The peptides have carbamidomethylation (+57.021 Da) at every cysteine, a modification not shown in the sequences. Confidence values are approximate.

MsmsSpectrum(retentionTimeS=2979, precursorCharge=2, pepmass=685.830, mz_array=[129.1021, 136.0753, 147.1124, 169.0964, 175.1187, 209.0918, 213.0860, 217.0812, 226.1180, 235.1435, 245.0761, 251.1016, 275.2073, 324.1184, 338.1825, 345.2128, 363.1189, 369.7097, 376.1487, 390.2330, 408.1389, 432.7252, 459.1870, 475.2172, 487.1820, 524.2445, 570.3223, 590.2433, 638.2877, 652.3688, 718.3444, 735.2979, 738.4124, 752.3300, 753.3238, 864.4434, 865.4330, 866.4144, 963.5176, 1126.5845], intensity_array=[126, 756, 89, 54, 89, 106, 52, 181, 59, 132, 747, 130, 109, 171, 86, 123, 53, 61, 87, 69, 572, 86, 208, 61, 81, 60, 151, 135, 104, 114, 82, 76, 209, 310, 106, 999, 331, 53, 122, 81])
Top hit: DEYVPDYVDKK
Reliability: high, 99%
Modifications: none; Formula: C62H91N13O22; Neutral mass: 1369.645 Da
Fragment ions: 129.1021 is y(1)-H2O; 136.0753 is immonium Y; 147.1124 is y(1); 213.0860 is internal-PD; 217.0812 is a(2); 245.0761 is b(2); 275.2073 is y(2); 376.1487 is internal-PDY; 390.2330 is y(3); 408.1389 is b(3); 432.7252 is y(7) 2+; 475.2172 is internal-YVPD; 590.2433 is internal-PDYVD; 652.3688 is y(5); 864.4434 is y(7); 963.5176 is y(8); 1126.5845 is y(9)

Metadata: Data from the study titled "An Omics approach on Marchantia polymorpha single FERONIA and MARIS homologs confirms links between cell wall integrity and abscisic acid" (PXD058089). Source species: Marchantia polymorpha. Sample details: run type: fraction series; material: thallus with rhizoids; pooled conditions: Tak-1, Tak-2, Mpfer-1, Mpmri-1; extract: strong cation exchange fractionation; fraction: SCX fraction 5. The peptides come from proteins digested with trypsin. Instrument = Q Exactive Plus; fragmentation = HCD.